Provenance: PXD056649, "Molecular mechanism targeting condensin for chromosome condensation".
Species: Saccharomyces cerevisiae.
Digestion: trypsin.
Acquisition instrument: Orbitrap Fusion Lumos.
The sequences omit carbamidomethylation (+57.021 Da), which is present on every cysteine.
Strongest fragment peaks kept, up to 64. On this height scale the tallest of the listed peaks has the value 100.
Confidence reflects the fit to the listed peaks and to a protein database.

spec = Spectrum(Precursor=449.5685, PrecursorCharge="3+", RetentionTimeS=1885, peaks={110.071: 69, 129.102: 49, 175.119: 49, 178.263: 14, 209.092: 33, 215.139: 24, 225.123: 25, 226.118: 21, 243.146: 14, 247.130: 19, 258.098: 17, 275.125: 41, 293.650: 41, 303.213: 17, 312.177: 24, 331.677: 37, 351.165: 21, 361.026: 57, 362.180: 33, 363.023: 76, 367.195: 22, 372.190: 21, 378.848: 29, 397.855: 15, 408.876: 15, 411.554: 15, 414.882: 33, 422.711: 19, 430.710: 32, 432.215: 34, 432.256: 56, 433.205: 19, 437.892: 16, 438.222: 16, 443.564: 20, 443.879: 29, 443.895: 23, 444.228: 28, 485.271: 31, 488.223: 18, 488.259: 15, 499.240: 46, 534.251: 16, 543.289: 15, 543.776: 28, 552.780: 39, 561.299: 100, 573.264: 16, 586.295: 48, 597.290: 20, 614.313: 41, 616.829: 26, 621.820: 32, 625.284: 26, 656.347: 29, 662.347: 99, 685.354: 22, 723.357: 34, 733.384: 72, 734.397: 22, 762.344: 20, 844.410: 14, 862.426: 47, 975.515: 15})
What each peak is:
129.102  y1-H2O
226.118  b2-NH3
243.146  b2
303.213  y2
331.677  y5^2
367.195  y6^2
372.190  b3
411.554  y10^3
422.711  y7-H2O^2
432.256  y3
443.564  precursor-H2O^3
443.895  precursor-NH3^3
444.228  precursor-NH3^3 isotope
485.271  b4
488.259  y8^2
543.289  y4-H2O
543.776  y9-H2O^2
552.780  y9^2
561.299  y4
597.290  b5-NH3
614.313  b5
616.829  y10^2
662.347  y5
685.354  b6
733.384  y6
844.410  y7-H2O
862.426  y7
975.515  y8
Best hit: NKEIEATEERK (firm, 99%)
Chemical formula: C55H95N17O22
Calculated mass: 1345.6838 Da
Precursor mass error: -0.1 ppm
Share of listed intensity explained: 46%
Cleavages seen: 9 of 10
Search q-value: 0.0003
Source protein: Coatomer subunit delta (RET2, P43621)
Position in protein: 152-162
Taxon: Saccharomyces cerevisiae
Precursor neutral mass: 1345.684 Da
Order taken from the database: R10-K11